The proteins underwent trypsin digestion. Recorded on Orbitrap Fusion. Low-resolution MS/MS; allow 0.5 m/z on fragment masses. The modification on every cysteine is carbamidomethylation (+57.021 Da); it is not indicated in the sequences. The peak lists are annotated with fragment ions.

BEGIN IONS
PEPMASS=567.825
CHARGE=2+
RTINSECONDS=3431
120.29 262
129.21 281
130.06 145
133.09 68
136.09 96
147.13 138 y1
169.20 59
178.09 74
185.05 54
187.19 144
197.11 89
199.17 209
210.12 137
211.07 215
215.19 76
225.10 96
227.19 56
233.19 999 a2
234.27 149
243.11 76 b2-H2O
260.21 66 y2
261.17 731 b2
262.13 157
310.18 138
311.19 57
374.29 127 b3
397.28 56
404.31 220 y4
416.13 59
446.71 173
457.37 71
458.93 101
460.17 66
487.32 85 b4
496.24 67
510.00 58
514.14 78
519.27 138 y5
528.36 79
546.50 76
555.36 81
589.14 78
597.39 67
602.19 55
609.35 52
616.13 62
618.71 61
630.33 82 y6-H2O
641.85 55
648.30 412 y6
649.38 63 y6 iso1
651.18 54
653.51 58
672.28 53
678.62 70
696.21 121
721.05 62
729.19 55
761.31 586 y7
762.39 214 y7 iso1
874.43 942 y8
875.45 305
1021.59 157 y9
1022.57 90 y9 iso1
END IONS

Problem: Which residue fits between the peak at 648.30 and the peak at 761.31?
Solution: Observed difference: 113.01. Matching residue: leucine or isoleucine (L/I). Residue mass: 113.08.

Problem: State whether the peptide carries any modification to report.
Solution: The answer is no.

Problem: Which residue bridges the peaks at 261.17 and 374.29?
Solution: Taking the difference yields 113.12, in agreement with leucine or isoleucine (L/I), residue mass 113.08.

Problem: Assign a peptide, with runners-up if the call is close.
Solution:
1. IFLLEDGSLK (prob. 99%)

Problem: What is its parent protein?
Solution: Contactin-6 (CNTN6, Q9UQ52), residues 456 to 465.

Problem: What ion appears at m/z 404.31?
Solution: Peak m/z 404.31 -> y4: the last 4 residues (GSLK), charge 1+.

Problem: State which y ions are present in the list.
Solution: y1, y2, y4, y5, y6, y7, y8 and y9.

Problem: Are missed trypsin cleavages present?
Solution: Missed cleavages: none.